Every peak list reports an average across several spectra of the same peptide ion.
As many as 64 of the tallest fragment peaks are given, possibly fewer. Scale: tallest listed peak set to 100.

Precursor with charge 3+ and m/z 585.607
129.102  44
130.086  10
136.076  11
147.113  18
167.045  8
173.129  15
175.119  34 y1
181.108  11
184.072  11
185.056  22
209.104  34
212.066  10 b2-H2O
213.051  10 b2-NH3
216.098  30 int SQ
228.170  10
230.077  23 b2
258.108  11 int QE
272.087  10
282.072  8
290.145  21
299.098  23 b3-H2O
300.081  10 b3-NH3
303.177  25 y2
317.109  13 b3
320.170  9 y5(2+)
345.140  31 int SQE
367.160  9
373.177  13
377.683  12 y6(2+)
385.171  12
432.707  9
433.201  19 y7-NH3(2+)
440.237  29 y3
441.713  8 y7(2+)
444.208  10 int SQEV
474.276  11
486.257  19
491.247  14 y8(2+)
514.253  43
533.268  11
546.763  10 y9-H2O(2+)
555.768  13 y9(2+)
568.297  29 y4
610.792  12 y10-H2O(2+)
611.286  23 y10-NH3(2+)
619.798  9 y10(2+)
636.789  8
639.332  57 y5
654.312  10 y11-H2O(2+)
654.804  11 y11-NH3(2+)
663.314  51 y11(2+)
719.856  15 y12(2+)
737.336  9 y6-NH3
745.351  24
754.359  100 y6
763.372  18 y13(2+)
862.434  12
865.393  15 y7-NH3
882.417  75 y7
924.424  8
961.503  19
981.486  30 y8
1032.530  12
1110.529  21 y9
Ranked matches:
1. N[Deamidated]NSLSQEVQN[Deamidated]AQHQR | toss-up
2. NN[Deamidated]SLSQEVQN[Deamidated]AQHQR | long shot
Species: Escherichia coli

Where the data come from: The biological source of the sample is Escherichia coli. Ions fragmented via HCD.